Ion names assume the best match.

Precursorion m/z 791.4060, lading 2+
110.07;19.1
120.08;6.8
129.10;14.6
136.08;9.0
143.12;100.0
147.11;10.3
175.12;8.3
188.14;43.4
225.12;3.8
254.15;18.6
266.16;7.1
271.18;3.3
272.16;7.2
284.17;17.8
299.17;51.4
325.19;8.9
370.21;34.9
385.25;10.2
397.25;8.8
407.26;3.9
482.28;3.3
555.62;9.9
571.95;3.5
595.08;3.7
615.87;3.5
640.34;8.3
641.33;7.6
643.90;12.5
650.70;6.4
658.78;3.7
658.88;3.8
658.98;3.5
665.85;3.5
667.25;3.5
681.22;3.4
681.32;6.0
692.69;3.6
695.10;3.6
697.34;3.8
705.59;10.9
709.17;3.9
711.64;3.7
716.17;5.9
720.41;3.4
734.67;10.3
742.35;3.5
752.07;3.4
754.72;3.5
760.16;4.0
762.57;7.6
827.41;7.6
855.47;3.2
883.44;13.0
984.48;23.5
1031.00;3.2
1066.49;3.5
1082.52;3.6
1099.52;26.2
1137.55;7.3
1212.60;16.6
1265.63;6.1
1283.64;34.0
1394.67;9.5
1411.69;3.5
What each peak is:
147.11  y1 +K
284.17  y2 +H
397.25  y3 +L
640.34  y5 +NE
883.44  y7 +GW
984.48  y8 +T
1099.52  y9 +D
1212.60  y10 +L
1283.64  y11 +A
1411.69  y12 +Q
299.17  b2 +(cam)-LQ
370.21  b3 +A
129.10  y1-H2O
266.16  y2-H2O
1265.63  y11-H2O
1394.67  y12-NH3
143.12  a1
271.18  a2
110.07  Imm-H
Call: (cam)-LQALDTGWNELHK
Confidence: highly likely
Formula: C70H108N20O22
Monoisotopic mass: 1580.7947 Da
Error: +1.7 ppm
Explained intensity: 58%
Cleavages seen: 10 of 12
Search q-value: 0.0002
Protein match: Spectrin beta chain, non-erythrocytic 1 (SPTBN1, Q01082)
Organism: Homo sapiens
Observed mass: 1580.797 Da
Residues whose order the peaks leave open: G7-W8, N9-E10

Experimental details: Origin (species): Homo sapiens. Sample details: strain: HEK293T; material: cells; treatment: paclitaxel (mitotic arrest); time: mitosis; medium: DMEM with 10% fetal bovine serum; extract: anti-FLAG immunoprecipitation, in-gel digest. Enzyme used for proteolysis: trypsin. Measured on Q Exactive HF (HCD).